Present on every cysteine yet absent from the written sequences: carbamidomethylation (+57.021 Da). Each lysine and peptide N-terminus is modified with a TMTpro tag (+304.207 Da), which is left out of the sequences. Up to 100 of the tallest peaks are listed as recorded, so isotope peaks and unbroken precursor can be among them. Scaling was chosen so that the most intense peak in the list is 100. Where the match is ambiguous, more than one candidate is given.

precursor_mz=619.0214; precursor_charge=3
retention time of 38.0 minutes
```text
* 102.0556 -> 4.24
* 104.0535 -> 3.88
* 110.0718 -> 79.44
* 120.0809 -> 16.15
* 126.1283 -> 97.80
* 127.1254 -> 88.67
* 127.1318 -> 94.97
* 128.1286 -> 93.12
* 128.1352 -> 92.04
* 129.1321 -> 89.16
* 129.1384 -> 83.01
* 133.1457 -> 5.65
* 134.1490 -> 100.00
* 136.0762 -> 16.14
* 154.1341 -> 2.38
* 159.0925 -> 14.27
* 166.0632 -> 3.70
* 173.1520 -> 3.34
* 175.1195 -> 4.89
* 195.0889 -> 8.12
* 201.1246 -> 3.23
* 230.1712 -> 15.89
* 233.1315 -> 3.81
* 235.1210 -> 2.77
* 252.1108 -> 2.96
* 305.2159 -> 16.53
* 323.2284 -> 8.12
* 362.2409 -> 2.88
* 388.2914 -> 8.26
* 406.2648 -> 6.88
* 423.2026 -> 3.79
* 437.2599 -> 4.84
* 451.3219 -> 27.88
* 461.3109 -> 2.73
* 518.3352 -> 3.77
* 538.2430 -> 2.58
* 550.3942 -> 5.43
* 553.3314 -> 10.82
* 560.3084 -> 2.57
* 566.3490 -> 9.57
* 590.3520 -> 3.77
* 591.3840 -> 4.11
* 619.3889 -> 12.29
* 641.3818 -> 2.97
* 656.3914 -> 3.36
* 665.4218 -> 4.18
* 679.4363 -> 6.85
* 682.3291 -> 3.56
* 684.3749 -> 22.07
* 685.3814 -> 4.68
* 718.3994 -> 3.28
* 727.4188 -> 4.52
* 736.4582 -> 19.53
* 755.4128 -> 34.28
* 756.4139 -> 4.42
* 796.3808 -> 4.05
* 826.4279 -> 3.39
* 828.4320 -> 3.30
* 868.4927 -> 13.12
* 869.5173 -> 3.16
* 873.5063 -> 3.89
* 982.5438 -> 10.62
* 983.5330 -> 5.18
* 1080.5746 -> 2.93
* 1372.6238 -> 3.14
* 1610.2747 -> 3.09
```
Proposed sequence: TFMALNHGLDK 99%
Molecular formula: C71[13C]14H137N17[15N]4O22S
Monoisotopic mass: 1854.0319 Da
Cleavages seen: 10 of 10
From protein: Stromal interaction molecule 1 (Stim1, P70302)
Position in protein: 582-592
Organism: Mus musculus
Neutral mass: 1854.042 Da
Fragment ions: 451.32: y1 | 566.35: y2 | 679.44: y3 | 736.46: y4 | 873.51: y5 | 437.26: y5^2 | 406.26: b1 | 553.33: b2 | 684.37: b3 | 755.41: b4 | 868.49: b5 | 982.54: b6 | 560.31: b7^2 | 727.42: a4 | 195.09: internal HG | 252.11: internal NH | 423.20: internal HGLD | 104.05: imm(M) | 110.07: imm(H) | 120.08: imm(F) | 305.22: whole tag | 126.13: reporter | 127.13: reporter | 127.13: reporter | 128.13: reporter | 128.14: reporter | 129.13: reporter | 129.14: reporter | 133.15: reporter | 134.15: reporter | 685.38: b3 iso1 | 756.41: b4 iso1

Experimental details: Organism: Mus musculus. Recorded for this sample: material: medial prefrontal cortex. Proteins were cut into peptides with trypsin. MS/MS acquired on Orbitrap Fusion Lumos.